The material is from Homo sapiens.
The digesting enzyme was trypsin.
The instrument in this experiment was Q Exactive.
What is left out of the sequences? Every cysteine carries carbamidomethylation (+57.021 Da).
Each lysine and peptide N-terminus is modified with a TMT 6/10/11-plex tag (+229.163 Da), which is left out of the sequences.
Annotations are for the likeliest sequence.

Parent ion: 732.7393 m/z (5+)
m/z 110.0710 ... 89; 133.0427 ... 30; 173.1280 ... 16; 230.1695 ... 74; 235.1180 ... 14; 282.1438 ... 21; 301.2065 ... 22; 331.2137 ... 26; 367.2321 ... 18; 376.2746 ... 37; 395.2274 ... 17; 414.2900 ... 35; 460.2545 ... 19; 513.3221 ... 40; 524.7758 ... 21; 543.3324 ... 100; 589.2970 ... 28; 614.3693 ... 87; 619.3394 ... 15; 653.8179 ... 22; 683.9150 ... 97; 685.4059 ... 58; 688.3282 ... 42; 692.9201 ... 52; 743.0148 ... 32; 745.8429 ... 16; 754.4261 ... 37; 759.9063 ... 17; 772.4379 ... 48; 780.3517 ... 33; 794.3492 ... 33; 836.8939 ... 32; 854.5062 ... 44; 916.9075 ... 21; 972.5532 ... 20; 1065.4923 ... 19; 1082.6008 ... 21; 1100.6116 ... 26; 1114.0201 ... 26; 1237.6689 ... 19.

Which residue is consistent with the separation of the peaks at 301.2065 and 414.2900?
The step is 113.0835; leucine or isoleucine (L/I) has residue mass 113.0841 and matches it.

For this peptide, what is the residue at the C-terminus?
Lysine, symbol K.

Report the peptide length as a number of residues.
The peptide has 27 residues.

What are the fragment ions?
imm(H)	110.0710
imm(C(cam))	133.0427
tag ion	230.1695
internal HP	235.1180
internal PPS	282.1438
b1	301.2065
y3^2	331.2137
y1	376.2746
internal PPSL	395.2274
b2	414.2900
y5^2	460.2545
y6^2	524.7758
b3	543.3324
y7^2	589.2970
b4	614.3693
b10^2	619.3394
y8^2	653.8179
b5	685.4059
y9-98^2	688.3282
y10-98^2	745.8429
b6-18	754.4261
b13^2	759.9063
b6	772.4379
b8	972.5532
b9-18	1082.6008
b9	1100.6116
b10	1237.6689

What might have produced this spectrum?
{"ALEAASLSQHPPSLCIS(+79.97)DS(+79.97)EEEEEERK": "90%", "ALEAASLSQHPPS(+79.97)LCISDS(+79.97)EEEEEERK": "10%"}
These differ only in where the modification sits.